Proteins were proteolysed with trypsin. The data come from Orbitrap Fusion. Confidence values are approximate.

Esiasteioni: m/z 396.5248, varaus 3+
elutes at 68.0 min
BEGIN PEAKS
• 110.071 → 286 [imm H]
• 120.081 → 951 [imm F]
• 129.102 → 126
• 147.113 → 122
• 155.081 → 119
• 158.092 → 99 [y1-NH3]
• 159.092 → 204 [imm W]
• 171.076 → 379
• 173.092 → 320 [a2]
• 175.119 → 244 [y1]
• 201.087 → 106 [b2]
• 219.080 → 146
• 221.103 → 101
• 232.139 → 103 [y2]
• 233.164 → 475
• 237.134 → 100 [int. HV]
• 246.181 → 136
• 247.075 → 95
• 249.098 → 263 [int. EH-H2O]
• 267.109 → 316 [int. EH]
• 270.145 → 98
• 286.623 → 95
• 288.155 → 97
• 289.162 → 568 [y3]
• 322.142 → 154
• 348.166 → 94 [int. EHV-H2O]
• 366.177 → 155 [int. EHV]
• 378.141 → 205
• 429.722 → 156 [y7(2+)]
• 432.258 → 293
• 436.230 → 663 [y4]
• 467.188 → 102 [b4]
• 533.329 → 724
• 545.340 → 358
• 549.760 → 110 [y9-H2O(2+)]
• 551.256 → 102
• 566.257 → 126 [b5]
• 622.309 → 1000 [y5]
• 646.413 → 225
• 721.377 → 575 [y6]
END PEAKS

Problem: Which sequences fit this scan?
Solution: AEEHVWFGGR
Posterior probability: 99%

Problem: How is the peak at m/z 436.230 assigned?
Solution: The identity of the m/z 436.230 peak is y4: the last 4 residues (FGGR), charge 1+.